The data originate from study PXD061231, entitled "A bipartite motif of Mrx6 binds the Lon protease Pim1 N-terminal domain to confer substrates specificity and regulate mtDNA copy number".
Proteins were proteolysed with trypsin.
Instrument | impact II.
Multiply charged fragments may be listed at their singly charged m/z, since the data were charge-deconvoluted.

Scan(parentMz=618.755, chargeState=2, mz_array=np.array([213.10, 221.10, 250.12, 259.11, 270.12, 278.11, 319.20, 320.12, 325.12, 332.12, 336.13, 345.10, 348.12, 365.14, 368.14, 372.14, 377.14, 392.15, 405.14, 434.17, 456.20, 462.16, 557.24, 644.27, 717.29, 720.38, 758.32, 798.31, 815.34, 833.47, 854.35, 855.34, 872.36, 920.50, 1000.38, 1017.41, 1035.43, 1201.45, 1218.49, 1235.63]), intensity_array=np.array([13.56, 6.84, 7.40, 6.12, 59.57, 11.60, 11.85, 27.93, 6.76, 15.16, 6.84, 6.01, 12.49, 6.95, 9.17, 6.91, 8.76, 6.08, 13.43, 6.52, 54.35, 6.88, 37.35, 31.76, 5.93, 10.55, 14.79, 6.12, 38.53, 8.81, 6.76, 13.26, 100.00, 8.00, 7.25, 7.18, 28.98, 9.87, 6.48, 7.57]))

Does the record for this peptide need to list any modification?
None to report.

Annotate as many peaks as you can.
213.10: y2 +GH, 270.12: y3 +G, 456.20: y4 +W, 557.24: y5 +T, 644.27: y6 +S, 758.32: y7 +N, 815.34: y8 +G, 872.36: y9 +G, 1035.43: y10 +Y, 365.14: b3 +SNY, 798.31: y8-17, 854.35: y9-18, 855.34: y9-17, 1017.41: y10-18, 348.12: b3-17, 405.14: b4-17, 462.16: b5-17, 278.11: NY internal, 392.15: NYGG internal

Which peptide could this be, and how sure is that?
SNYGGNSTWGGH
Confidence in the match: near certain, 99%

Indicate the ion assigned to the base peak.
m/z 872.36 is assigned as y9, that is, the last 9 residues (GGNSTWGGH), charge 1+.